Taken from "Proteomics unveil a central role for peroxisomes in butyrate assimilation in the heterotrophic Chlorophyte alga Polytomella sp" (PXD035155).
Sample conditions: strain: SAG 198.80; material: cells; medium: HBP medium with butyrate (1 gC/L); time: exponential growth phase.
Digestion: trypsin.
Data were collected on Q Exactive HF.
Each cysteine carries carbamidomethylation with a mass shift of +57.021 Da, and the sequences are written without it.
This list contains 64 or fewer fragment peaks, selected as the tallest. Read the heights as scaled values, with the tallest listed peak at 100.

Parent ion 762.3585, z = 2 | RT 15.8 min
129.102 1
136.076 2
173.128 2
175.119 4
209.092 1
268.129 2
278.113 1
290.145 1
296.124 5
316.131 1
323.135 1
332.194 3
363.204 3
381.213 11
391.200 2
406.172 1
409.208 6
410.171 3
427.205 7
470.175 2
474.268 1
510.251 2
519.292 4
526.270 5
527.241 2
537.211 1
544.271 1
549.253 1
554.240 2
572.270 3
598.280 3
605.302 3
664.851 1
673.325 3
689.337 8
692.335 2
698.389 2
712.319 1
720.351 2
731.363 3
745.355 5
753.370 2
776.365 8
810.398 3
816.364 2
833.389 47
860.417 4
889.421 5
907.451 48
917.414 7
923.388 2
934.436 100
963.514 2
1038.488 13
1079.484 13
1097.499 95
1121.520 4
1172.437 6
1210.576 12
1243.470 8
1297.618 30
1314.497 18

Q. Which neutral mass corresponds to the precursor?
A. Neutral mass: 1522.702 Da; formula: (m/z − 1.00728) × 2.

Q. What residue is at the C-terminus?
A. Arginine, written R.

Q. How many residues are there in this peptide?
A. Residue count: 13.

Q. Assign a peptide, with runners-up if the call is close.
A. EPSLYTGSYVHDR 0.99

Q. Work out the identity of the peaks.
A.
mz,ion
136.076,imm Y
175.119,y1
209.092,b2-18
290.145,y2
296.124,b3-18
409.208,b4-18
410.171,y3-17
427.205,y3
526.270,y4
549.253,y9^2+
572.270,b5-18
673.325,b6-18
689.337,y5
776.365,y6
816.364,y7-17
833.389,y7
917.414,y8-17
934.436,y8
1097.499,b10
1210.576,y10
1297.618,y11

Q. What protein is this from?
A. mitochondrial processing peptidase (PPAR00522_LOCUS13793, A0A7S0V6E6, Polytomella parva), residues 280 to 292.